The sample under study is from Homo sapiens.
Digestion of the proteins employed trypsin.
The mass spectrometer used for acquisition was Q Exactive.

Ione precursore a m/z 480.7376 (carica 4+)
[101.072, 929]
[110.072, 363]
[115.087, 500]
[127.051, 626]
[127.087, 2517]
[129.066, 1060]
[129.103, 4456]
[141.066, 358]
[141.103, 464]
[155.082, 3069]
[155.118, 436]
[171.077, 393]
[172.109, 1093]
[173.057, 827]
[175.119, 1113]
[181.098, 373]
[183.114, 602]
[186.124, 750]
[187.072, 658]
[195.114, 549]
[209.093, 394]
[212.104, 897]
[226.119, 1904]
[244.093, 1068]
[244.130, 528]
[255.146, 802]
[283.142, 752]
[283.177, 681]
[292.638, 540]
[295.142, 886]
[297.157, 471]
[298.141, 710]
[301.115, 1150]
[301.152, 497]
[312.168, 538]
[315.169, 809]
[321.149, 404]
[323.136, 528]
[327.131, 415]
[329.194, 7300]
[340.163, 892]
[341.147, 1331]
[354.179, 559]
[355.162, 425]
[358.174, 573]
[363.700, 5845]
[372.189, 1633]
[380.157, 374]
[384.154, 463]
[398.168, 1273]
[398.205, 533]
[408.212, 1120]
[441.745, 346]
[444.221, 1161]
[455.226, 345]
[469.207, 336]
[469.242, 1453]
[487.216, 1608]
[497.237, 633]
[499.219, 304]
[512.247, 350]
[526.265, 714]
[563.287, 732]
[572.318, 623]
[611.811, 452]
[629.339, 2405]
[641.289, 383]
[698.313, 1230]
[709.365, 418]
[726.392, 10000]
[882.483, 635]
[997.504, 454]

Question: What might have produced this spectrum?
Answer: GDKGEPGGPGADGVPGKDGPR
Confidence in the match: very strong
Alternatives: none

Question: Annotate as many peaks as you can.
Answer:
101.072	internal GA-CO
127.087	internal PG-CO
129.066	internal GA
155.082	internal PG
171.077	b4-NH3^2+
173.057	b2
175.119	y1
186.124	internal KG
187.072	internal GE
212.104	internal PGG
226.119	internal PGA
244.093	internal GAD
244.130	internal DK
255.146	y2-NH3
283.142	b3-H2O
283.177	internal PGK
292.638	b6^2+
301.115	internal GADG
301.152	b3
312.168	y3-NH3
315.169	y6^2+
321.149	b7^2+
329.194	y3
340.163	b4-H2O
341.147	b4-NH3
358.174	b4
363.700	y7^2+
398.168	internal PGADG
398.205	internal PGKD
408.212	y13^3+
441.745	y9^2+
444.221	y4
455.226	internal PGKDG
469.207	b5-H2O
487.216	b5
497.237	internal PGADGV
526.265	y11-NH3^2+
563.287	y12^2+
572.318	y5
611.811	y13^2+
629.339	y6
641.289	b7
698.313	b8
709.365	y7-NH3
726.392	y7
882.483	y9
997.504	y10

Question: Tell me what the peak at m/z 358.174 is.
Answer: The peak at m/z 358.174 belongs to b4, i.e. the first 4 residues (GDKG), charge 1+.

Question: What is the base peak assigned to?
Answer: Assignment for m/z 726.392: y7, i.e. the last 7 residues (PGKDGPR), charge 1+.

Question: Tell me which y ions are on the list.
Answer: y1, y3, y4, y5, y6, y7, y9, y10, y12 and y13.